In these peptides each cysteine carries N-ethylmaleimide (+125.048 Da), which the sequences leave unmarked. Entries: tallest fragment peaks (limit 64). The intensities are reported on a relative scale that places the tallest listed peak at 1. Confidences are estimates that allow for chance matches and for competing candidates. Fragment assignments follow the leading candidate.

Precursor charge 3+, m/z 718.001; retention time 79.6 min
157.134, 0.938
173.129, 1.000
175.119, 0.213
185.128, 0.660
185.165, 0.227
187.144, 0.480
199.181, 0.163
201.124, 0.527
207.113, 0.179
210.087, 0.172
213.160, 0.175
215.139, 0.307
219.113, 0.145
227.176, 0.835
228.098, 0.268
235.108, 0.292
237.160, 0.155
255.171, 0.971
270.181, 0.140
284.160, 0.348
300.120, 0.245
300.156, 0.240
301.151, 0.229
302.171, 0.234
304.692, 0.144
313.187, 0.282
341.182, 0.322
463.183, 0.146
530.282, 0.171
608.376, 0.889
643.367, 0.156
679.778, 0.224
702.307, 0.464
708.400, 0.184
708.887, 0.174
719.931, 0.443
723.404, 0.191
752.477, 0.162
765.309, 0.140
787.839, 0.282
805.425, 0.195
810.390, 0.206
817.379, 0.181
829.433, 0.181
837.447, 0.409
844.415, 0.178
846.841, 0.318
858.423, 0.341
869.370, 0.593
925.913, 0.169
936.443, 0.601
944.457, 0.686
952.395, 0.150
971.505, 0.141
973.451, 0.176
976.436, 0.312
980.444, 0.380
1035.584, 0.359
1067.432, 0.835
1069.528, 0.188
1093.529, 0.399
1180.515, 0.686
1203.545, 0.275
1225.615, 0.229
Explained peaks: 185.128 y1+ +R(+10.01) | 702.307 y10++ | 787.839 y12++ +GN | 869.370 y13++ +Y | 925.913 y14++ +I | 976.436 y15++ +T | 201.124 b2+ +SI | 302.171 b3+ +T | 284.160 b3-H2O+ | 173.129 a2+
Proposed peptides: {"SITIYGNPENCTNACK(+8.01)R(+10.01)": "75%"}
Precursor neutral mass: 2150.981 Da

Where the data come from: Species sampled: Drosophila melanogaster. Recorded for this sample: strain: S2R+; material: cells; silac mix: Hakai knockdown (heavy) vs lacZ control knockdown (light), forward. Enzymatic digestion was performed using trypsin. Instrument = Q Exactive Plus; fragmentation = HCD.